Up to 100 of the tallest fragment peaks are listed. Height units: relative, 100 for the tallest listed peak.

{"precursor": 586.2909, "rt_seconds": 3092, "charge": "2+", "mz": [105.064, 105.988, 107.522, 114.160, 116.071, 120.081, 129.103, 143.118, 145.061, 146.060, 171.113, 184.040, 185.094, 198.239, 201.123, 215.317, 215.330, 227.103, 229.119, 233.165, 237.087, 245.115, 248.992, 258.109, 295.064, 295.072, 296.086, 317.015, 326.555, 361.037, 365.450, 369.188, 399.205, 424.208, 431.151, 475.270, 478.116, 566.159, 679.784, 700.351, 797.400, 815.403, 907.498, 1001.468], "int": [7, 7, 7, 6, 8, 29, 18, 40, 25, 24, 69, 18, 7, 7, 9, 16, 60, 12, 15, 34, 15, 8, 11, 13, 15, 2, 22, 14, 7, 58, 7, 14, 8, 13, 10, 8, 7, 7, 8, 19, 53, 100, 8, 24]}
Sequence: no peptide assigned
Measured neutral mass: 1170.567 Da

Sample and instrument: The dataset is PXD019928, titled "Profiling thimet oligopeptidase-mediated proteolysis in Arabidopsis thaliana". Source species: Arabidopsis thaliana. Leaves ground in liquid N2, extracted with 10% TCA in acetone; peptides isolated by SCX SPE, desalted on C18; nanoLC on HSS T3 C18, 5-40% acetonitrile gradient; Q Exactive HF-X positive mode, top-20 DDA HCD. Protease for the digest: trypsin. Instrument: Q Exactive HF-X.